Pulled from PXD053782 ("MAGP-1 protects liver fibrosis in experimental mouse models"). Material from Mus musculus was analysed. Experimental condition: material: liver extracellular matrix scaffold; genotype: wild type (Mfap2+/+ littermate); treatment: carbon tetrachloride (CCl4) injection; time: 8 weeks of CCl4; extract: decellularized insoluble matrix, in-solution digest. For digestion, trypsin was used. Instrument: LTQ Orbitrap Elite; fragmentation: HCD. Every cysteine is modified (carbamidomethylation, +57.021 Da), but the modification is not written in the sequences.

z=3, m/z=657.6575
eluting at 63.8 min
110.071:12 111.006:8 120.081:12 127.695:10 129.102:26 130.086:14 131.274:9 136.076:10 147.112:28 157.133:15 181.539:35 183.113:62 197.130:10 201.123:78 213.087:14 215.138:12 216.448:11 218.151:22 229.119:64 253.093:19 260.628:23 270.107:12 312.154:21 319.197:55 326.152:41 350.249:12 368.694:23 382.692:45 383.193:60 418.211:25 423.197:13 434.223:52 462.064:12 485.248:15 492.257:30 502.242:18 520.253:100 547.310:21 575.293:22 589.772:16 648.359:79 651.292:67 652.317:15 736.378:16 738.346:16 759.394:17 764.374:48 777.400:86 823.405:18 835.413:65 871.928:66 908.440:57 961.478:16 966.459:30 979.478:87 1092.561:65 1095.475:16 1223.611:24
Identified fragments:
ion	m/z
y1 +K	147.112
y2 +A	218.151
y3 +T	319.197
y4 +D	434.223
y5 +I	547.310
y6 +T	648.359
y7 +E	777.400
y8 +M	908.440
y9 +A	979.478
y10 +L	1092.561
y11 +M	1223.611
y13^2+ +DH	738.346
y15^2+ +GL	823.405
y16^2+ +P	871.928
b2 +LD	229.119
b4 +PG	383.193
y1-H2O	129.102
y1-NH3	130.086
y7-H2O	759.394
y9-H2O	961.478
a2	201.123
internal TI-H2O	197.130
internal DP	213.087
internal TI	215.138
internal DH	253.093
internal DPG	270.107
internal GLDH	423.197
internal PGLDH	520.253
internal PGLDHM	651.292
imm(H)	110.071
Matches:
1. LDPGLDHMLAMETIDTAK	confident, 99%
Modifications: none; Molecular formula: C84H139N21O29S2; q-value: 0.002; Protein match: Alpha-aminoadipic semialdehyde synthase, mitochondrial (Aass, Q99K67); Location: 603-620; Observed mass: 1969.951 Da; Specificity: one end was not made by the enzyme; Residues the ladder does not order: L1-D2, D6-H7